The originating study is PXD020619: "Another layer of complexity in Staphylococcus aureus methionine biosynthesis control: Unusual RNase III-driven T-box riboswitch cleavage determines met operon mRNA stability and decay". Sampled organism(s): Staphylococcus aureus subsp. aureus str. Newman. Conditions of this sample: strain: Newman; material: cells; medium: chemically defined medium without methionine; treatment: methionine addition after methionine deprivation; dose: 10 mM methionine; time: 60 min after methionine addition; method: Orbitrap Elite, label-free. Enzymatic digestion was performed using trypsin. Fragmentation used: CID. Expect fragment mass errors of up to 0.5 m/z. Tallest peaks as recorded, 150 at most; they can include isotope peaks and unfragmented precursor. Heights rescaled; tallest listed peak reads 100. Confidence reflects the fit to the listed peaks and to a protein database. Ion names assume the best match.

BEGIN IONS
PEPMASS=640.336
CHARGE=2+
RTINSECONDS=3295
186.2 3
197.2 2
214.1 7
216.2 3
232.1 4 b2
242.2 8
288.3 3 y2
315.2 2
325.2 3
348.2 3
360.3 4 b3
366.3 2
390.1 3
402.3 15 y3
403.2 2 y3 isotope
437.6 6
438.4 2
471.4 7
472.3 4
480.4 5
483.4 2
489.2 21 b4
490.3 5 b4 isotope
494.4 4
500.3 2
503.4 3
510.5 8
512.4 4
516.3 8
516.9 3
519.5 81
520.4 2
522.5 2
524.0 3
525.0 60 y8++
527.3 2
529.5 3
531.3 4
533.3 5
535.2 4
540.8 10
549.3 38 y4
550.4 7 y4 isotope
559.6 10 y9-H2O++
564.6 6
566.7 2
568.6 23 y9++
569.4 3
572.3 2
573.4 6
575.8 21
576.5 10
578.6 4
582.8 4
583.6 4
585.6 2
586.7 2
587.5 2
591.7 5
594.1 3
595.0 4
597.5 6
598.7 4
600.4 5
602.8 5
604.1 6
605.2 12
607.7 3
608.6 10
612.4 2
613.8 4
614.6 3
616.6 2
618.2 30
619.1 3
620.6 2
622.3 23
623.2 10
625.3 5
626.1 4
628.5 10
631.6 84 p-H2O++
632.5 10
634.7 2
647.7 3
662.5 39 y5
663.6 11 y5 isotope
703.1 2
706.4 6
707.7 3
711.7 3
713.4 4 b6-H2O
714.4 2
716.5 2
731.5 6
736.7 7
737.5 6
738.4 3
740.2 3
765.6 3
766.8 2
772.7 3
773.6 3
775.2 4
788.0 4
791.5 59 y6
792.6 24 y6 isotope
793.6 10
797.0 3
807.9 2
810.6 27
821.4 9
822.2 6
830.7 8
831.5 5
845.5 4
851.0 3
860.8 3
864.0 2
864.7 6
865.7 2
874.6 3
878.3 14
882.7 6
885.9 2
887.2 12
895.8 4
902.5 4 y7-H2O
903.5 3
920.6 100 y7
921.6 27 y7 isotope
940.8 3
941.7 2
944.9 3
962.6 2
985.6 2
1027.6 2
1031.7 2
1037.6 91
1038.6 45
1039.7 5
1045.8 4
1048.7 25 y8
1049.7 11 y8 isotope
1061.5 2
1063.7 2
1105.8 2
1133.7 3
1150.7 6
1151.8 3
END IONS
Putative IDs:
  [Carbamidomethyl]-SSKEELFNLR: 0.75
Precursor neutral mass: 1278.657 Da